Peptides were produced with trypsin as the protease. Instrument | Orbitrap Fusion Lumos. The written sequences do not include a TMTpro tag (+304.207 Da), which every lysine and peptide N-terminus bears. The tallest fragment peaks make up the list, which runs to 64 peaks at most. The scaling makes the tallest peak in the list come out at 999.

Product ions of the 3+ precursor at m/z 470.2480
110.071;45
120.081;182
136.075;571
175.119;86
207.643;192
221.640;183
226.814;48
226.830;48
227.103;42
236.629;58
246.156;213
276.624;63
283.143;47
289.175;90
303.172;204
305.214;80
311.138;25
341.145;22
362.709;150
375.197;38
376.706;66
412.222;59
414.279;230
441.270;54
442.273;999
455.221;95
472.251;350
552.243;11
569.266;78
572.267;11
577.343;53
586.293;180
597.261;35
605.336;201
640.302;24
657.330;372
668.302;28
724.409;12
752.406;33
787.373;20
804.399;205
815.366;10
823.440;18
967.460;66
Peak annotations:
175.119 → y1+
246.156 → y2+
375.197 → y3+
472.251 → y4+
236.629 → y4++
586.293 → y5+
657.330 → y6+
804.399 → y7+
967.460 → y8+
442.273 → b1+
221.640 → b1++
605.336 → b2+
303.172 → b2++
752.406 → b3+
376.706 → b3++
823.440 → b4+
412.222 → b4++
455.221 → y4-NH3+
569.266 → y5-NH3+
640.302 → y6-NH3+
787.373 → y7-NH3+
414.279 → a1+
577.343 → a2+
724.409 → a3+
227.103 → internal-PE
283.143 → internal-YF-CO
311.138 → internal-YF
341.145 → internal-NPE
110.071 → Imm-H
120.081 → Imm-F
136.075 → Imm-Y
305.214 → cleaved tag
First choice: HYFANPEAR
Confidence in the match: confident, 99%
Mods: only the fixed ones; Calculated monoisotopic mass: 1407.7220 Da; Share of listed intensity explained: 87%